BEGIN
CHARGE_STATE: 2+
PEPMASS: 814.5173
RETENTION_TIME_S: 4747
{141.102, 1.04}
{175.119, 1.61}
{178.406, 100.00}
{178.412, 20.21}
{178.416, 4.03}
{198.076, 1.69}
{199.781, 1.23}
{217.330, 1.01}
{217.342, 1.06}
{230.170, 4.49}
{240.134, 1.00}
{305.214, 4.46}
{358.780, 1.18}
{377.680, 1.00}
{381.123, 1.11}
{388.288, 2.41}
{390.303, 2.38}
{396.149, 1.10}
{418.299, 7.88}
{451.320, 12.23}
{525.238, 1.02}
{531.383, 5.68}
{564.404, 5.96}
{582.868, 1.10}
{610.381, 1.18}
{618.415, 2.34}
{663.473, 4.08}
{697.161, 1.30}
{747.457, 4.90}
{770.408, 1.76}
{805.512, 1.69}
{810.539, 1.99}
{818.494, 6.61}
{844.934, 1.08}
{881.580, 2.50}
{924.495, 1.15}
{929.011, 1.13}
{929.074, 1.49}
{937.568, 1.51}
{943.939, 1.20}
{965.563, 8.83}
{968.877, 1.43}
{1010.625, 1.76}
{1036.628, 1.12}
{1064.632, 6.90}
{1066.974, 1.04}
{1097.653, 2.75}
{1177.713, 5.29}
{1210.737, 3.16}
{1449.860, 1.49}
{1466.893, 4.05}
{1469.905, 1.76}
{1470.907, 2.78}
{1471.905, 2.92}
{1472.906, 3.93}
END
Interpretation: [TMTpro]-LLSEAFVIK[TMTpro] [0.99]
Modifications: a TMTpro tag on the N-terminus and a TMTpro tag on K9
Monoisotopic mass: 1627.0206 Da
Error: -0.3 ppm
Matched intensity: 34%
Bond coverage: 8 of 8
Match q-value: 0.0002
Stretches of unproven order: none
Interpreted peaks:
tag ion	305.214
a1	390.303
b1	418.299
y1	451.320
b2	531.383
y2	564.404
b3	618.415
y3	663.473
b4	747.457
p-H2O++	805.512
y4	810.539
b5	818.494
y5	881.580
a6	937.568
b6	965.563
y6	1010.625
b7	1064.632
y7	1097.653
b8	1177.713
y8	1210.737

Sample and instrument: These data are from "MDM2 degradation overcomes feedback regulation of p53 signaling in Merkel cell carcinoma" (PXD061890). The sample originates from Homo sapiens. Digestion: trypsin. Acquired on Orbitrap Fusion Lumos with HCD.